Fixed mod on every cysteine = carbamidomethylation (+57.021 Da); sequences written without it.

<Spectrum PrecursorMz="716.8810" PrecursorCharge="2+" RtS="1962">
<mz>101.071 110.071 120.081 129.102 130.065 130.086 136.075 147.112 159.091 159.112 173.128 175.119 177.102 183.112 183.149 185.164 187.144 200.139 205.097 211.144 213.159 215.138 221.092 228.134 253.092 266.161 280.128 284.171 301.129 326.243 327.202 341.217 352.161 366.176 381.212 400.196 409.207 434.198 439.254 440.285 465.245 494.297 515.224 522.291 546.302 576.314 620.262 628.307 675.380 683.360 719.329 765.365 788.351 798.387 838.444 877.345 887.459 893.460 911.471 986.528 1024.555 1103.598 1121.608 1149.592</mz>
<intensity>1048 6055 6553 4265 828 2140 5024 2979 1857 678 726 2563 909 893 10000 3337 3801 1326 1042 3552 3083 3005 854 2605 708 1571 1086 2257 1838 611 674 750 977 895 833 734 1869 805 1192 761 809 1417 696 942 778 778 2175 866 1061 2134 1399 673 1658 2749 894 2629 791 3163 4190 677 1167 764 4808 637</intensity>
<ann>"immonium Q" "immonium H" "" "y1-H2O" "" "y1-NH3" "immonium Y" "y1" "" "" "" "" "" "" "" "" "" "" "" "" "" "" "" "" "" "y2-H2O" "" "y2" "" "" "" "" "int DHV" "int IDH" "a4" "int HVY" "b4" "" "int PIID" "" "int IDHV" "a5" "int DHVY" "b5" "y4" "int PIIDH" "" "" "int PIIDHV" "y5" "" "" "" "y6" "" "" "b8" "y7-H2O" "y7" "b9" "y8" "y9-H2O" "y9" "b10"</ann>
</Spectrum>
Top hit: (pyro)-QSLPIIDHVYHK (very high)
PTMs: cyclisation to pyroglutamate on the N-terminus
Formula: C67H101N17O18
Calculated monoisotopic mass: 1431.7510 Da
Protein: High molecular weight rhoptry protein 2 (RhopH2, C0H571)
Residues: 771-782
Precursor neutral mass: 1431.747 Da
Order not fixed by the main ion series: Q1-L3

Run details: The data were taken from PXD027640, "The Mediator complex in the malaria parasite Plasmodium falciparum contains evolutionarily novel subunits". Taxon: Plasmodium falciparum 3D7. The sample: strain: 3D7; genotype: PfMed31 HA-tagged; treatment: bait: PfMed31-HA. Proteolytic enzyme: trypsin. These spectra were measured on Q Exactive.